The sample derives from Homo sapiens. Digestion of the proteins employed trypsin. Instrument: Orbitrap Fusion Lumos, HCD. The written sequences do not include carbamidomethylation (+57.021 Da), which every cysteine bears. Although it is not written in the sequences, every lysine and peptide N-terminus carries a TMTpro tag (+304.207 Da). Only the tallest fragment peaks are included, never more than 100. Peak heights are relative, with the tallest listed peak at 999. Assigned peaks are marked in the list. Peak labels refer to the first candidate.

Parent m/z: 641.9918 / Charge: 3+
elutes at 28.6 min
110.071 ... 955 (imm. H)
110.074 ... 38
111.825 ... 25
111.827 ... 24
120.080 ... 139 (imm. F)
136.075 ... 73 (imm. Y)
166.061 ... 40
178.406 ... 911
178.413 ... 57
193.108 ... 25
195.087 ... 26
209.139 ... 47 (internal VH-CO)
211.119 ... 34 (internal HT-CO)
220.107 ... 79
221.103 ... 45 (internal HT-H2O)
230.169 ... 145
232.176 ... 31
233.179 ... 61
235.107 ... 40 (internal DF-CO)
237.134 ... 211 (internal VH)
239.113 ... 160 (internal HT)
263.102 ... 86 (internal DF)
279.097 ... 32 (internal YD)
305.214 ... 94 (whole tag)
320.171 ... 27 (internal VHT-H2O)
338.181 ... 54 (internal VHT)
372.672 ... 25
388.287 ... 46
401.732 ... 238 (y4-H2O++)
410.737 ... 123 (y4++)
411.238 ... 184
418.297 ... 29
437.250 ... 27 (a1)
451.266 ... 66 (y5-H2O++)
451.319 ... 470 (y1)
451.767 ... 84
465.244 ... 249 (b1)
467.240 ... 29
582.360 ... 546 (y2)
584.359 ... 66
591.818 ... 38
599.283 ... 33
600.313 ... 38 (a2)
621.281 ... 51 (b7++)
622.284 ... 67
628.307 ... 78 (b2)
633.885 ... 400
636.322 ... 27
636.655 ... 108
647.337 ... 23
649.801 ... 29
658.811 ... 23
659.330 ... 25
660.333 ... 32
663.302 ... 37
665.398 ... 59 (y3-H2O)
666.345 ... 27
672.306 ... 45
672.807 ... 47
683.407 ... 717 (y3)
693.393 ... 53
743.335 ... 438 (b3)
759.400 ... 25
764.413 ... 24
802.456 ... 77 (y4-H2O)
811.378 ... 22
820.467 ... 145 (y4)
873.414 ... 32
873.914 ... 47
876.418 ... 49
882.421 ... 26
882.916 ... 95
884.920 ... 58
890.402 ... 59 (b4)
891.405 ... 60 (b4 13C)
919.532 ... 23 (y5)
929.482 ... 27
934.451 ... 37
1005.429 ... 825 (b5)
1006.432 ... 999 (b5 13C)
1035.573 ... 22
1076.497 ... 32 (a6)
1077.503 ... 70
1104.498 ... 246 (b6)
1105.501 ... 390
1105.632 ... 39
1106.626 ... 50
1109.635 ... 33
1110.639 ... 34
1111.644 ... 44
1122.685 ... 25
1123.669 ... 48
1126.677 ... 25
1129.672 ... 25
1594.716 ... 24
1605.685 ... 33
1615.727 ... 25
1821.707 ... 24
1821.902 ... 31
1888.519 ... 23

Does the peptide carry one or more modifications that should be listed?
None to report.

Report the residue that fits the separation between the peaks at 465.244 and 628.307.
Here the gap is 163.063, a match for tyrosine (Y) with its residue mass of 163.063.

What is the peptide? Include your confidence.
CYDFDVHTMK
How sure: very high, 99%

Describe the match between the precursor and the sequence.
The deviation from the calculated m/z of 641.9911 is +1.0 ppm.